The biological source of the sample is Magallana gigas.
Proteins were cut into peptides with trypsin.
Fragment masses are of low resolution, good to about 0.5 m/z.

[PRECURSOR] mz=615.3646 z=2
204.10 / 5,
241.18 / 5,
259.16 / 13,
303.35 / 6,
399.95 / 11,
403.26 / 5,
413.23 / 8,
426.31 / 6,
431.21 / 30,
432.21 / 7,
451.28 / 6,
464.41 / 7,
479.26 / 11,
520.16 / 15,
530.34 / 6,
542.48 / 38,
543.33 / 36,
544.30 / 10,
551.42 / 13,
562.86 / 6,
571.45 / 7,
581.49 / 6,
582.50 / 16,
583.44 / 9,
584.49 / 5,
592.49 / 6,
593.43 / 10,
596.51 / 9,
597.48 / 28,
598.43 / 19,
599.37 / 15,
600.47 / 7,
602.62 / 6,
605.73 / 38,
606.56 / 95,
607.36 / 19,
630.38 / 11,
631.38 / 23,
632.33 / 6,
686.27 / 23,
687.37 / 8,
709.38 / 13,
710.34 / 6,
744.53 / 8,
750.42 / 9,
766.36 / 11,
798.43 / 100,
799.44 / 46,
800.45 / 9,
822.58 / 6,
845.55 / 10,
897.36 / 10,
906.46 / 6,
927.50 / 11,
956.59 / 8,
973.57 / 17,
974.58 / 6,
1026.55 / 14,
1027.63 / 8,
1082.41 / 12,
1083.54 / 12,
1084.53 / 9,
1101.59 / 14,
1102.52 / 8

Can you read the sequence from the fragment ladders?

The precursor ion (m/z 615.3646, charge 2+) has a neutral mass of 1228.715 Da.

Reading from the C-terminal end, the y series starts at water plus a proton (19.018):
y2 204.10: +185.08 = a gap, perhaps A + N, or G + K/Q
y3 303.35: +99.25 = V
y5 530.34: +226.99 = a gap, perhaps A + R, or K/Q + V, or L/I + N
y6 631.38: +101.04 = T
y7 744.53: +113.15 = L/I
y8 845.55: +101.02 = T
y9 973.57: +128.02 = K/Q
y10 1101.59: +128.02 = K/Q
Spacing between the final y ion and MH+: 128.13 = K/Q

b series, read from the N-terminus, starting from a proton (1.007):
b 599.37: +598.36 = a gap (residues unknown)
b 927.50: +328.13 = a gap (residues unknown)
b 1026.55: +99.05 = V
b 1083.54: +56.99 = G
End of the b ladder to MH+ - H2O: 128.17 = K/Q

These steps get as far as (K/Q)(K/Q)(K/Q)TLT<gap 226.99>VG(K/Q), leaving the gaps open. L is written for L/I.

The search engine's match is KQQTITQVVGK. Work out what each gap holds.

QV accounts for the 226.99 gap (calc. 227.127).
Peptide mass: 1228.714 Da (calculated).

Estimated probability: 95%
Assignments:
204.10: y2
303.35: y3
530.34: y5
631.38: y6
744.53: y7
845.55: y8
973.57: y9
1101.59: y10
551.42: y10++
599.37: b5
927.50: b8
1026.55: b9
1083.54: b10
956.59: y9-NH3
542.48: b10++ or y10-H2O++
606.56: p-H2O++
600.47: b5 isotope
632.33: y6 isotope
974.58: y9 isotope
1027.63: b9 isotope
1102.52: y10 isotope